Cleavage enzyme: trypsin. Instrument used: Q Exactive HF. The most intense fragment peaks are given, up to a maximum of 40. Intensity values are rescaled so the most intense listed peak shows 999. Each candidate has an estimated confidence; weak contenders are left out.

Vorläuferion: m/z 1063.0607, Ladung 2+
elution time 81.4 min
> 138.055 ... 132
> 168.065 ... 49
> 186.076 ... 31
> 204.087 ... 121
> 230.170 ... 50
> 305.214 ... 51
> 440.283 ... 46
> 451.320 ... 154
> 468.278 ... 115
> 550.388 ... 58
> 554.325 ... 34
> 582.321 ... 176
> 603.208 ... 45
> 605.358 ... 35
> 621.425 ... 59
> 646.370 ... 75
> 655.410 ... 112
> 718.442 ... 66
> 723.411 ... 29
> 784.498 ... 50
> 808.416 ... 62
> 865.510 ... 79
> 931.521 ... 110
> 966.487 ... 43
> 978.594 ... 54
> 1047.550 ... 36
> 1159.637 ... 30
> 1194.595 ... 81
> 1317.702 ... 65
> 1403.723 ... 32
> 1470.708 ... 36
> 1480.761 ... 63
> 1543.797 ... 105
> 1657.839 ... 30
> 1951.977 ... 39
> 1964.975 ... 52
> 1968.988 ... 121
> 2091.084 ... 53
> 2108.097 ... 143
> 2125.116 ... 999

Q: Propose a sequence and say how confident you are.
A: (+304.21)-YNPEGTIDFEGFK(+304.21)
Certainty: high, 99%

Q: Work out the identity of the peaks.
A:
451.320  y1+
655.410  y3+
931.521  y5+
1159.637  y7+
1317.702  y9+
1543.797  y11+
1657.839  y12+
468.278  b1+
582.321  b2+
808.416  b4+
966.487  b6+
1194.595  b8+
1470.708  b10+
440.283  a1+
554.325  a2+
2125.116  p+
305.214  cleaved tag

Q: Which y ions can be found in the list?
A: y1, y3, y5, y7, y9, y11 and y12.

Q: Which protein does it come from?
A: Diacylglycerol kinase (Dgkb, A0A8I5ZWT2), residues 45 to 57.

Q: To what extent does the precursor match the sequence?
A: Referenced to the computed m/z of 1063.0585, the error is +2.1 ppm.